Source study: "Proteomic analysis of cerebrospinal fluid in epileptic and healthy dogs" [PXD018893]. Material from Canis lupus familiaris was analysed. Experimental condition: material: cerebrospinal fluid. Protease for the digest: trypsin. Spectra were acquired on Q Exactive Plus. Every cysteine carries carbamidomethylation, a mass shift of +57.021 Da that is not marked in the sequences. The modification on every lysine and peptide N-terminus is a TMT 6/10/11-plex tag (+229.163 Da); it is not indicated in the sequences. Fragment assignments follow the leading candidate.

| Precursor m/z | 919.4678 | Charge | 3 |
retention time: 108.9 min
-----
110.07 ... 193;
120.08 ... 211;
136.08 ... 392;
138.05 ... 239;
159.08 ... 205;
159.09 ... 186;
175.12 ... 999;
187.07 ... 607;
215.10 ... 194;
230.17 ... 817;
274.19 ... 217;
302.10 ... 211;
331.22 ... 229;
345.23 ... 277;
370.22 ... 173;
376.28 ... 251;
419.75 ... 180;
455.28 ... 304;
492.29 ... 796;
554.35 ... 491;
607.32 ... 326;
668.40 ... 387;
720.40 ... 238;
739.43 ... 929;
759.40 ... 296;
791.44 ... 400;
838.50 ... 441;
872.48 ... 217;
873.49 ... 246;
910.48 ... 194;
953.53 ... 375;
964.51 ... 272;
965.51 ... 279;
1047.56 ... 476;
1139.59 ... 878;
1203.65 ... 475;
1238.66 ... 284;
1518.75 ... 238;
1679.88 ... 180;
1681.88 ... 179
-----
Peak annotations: [(175.12, "y1 +R"), (274.19, "y2 +V"), (345.23, "y3 +A"), (492.29, "y4 +F"), (607.32, "y5 +D"), (720.40, "y6 +L"), (791.44, "y7 +A"), (1047.56, "y9 +QQ"), (1203.65, "y11 +GV"), (1518.75, "y14 +GEE"), (455.28, "b3 +PGA"), (554.35, "b4 +V"), (668.40, "b6 +GG"), (739.43, "b7 +A"), (838.50, "b8 +V"), (953.53, "b9 +D"), (1139.59, "b11 +AD"), (1238.66, "b12 +V"), (159.08, "internal-DA-28"), (187.07, "internal-DA"), (215.10, "internal-VD"), (302.10, "internal-DAD"), (120.08, "immonium F"), (230.17, "cleaved tag")]
Peptide candidates:
1. PGAVGGAVDADVGEEGVQQALDFAVR (90%)
PTMs: only the fixed ones
Molecular formula: C116[13C]4H191N32[15N]O41
Precursor error: -5.9 ppm
Matched intensity: 74%
Observed mass: 2755.382 Da